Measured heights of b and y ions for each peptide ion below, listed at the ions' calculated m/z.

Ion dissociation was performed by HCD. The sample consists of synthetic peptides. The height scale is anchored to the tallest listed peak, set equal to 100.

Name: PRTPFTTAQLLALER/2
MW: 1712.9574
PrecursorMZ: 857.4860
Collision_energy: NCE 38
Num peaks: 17
175.119 100 y1
254.161 47 b2
304.162 10 y2
417.246 9 y3
488.283 10 y4
500.764 18 b9++
557.306 17 b10++
808.960 11 y14++
842.509 12 y7
872.462 13 b8
913.547 10 y8
1000.521 19 b9
1014.594 11 y9
1113.605 16 b10
1115.642 30 y10
1359.763 55 y12
1460.811 22 y13

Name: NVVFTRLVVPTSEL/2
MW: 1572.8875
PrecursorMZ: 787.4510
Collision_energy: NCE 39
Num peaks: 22
132.102 16 y1
214.119 72 b2
261.145 8 y2
313.187 33 b3
348.177 16 y3
415.748 2 b7++
449.224 9 y4
460.255 8 b4
546.277 60 y5
561.303 5 b5
645.345 9 y6
717.404 46 b6
830.488 42 b7
929.557 100 b8
1013.599 6 y9
1028.625 90 b9
1114.647 9 y10
1226.726 4 b11
1261.715 25 y11
1313.758 3 b12
1360.783 22 y12
1442.800 2 b13

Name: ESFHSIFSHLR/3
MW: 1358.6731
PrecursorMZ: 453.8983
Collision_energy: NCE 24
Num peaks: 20
175.119 13 y1
213.135 24 y3++
217.082 5 b2
256.651 30 y4++
288.203 31 y2
330.185 39 y5++
386.727 3 y6++
425.262 58 y3
430.243 49 y7++
498.772 50 y8++
501.209 3 b4
512.294 100 y4
536.746 3 b9++
572.307 32 y9++
588.241 4 b5
615.823 30 y10++
659.362 64 y5
701.325 13 b6
772.446 9 y6
859.478 18 y7

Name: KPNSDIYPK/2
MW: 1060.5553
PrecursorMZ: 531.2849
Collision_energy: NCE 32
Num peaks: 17
147.113 15 y1
226.155 26 b2
244.166 100 y2
340.198 1 b3
407.229 15 y3
427.230 1 b4
458.232 3 b8++
467.237 18 y8++
520.313 12 y4
542.257 16 b5
635.340 2 y5
655.341 21 b6
722.372 5 y6
818.404 55 b7
836.415 12 y7
915.457 2 b8
933.468 49 y8

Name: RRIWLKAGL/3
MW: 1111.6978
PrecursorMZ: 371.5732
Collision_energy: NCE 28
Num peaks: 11
132.102 94 y1
157.108 7 b2++
189.123 32 y2
306.690 8 b4++
363.232 7 b5++
388.255 13 y4
427.280 100 b6++
462.798 28 b7++
491.309 55 b8++
612.373 5 b4
725.457 10 b5

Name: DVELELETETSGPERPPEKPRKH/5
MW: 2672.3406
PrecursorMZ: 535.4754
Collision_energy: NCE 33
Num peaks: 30
156.077 100 y1
215.103 33 b2
269.166 6 y4++
284.172 1 y2
333.214 8 y5++
344.145 28 b3
425.242 1 y10+++
457.229 16 b4
457.593 13 y11+++
476.600 22 y12+++
494.788 4 y8++
505.611 23 y13+++
537.326 10 y4
539.294 24 y14+++
572.839 8 y9++
582.308 7 y15+++
586.272 19 b5
615.990 9 y16+++
637.360 7 y10++
659.005 3 y17+++
665.421 3 y5
685.886 32 y11++
699.356 6 b6
714.397 51 y12++
757.913 47 y13++
808.437 40 y14++
872.958 7 y15++
923.482 4 y16++
988.003 2 y17++
988.569 3 y8

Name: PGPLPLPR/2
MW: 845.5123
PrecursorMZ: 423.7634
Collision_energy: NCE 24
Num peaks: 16
155.081 18 b2
175.119 1 y1
241.658 4 y4++
252.134 8 b3
272.172 3 y2
298.200 1 y5++
346.726 46 y6++
365.218 21 b4
375.237 7 y7++
385.256 2 y3
462.271 1 b5
482.309 100 y4
575.355 2 b6
595.393 7 y5
692.445 22 y6
749.467 37 y7

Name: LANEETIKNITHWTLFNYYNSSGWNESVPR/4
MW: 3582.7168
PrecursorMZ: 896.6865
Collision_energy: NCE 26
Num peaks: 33
175.119 10 y1
185.128 7 b2
272.172 100 y2
299.171 4 b3
371.240 13 y3
428.214 3 b4
444.222 6 y7++
458.272 30 y4
516.249 4 y9++
557.257 4 b5
559.765 3 y10++
587.315 22 y5
616.786 3 y11++
658.304 5 b6
676.018 5 b17+++
682.862 5 b12++
701.358 45 y6
730.372 4 b18+++
826.426 12 b14++
851.752 8 b21+++
882.968 16 b15++
887.437 24 y7
944.458 44 y8
956.502 14 b16++
1013.523 58 b17++
1013.526 58 b9
1031.490 30 y9
1095.055 40 b18++
1118.522 22 y10
1126.610 4 b10
1176.587 15 b19++
1232.565 24 y11
1233.608 21 b20++

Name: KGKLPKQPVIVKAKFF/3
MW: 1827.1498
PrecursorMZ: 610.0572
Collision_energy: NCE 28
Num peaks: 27
166.086 46 y1
186.124 8 b2
313.155 25 y2
314.219 5 b3
326.729 12 b6++
390.758 100 b7++
426.771 8 y7++
427.303 27 b4
439.285 18 b8++
441.250 10 y3
488.819 67 b9++
512.287 11 y4
524.831 86 y9++
545.361 38 b10++
594.895 12 b11++
640.382 26 y5
652.450 27 b6
658.942 9 b12++
694.461 11 b13++
701.434 24 y12++
739.450 37 y6
757.977 9 y13++
758.508 21 b14++
780.509 37 b7
850.535 22 y15++
852.534 45 y7
1048.655 56 y9

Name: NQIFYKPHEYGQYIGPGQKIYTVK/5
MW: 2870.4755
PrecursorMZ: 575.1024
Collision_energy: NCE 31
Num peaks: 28
147.113 20 y1
243.109 37 b2
246.181 5 y2
345.206 5 y9+++
347.229 4 y3
356.193 17 b3
364.213 2 y10+++
468.779 6 y8++
503.261 6 b4
510.292 7 y4
517.306 32 y9++
545.816 100 y10++
602.358 24 y11++
623.376 4 y5
660.822 3 b10++
666.325 2 b5
683.890 8 y12++
689.333 11 b11++
693.362 4 y18+++
750.376 3 b19+++
751.471 5 y6
753.362 25 b12++
790.414 2 y20+++
834.894 8 b13++
879.530 2 y7
936.551 5 y8
1033.604 2 y9
1090.625 5 y10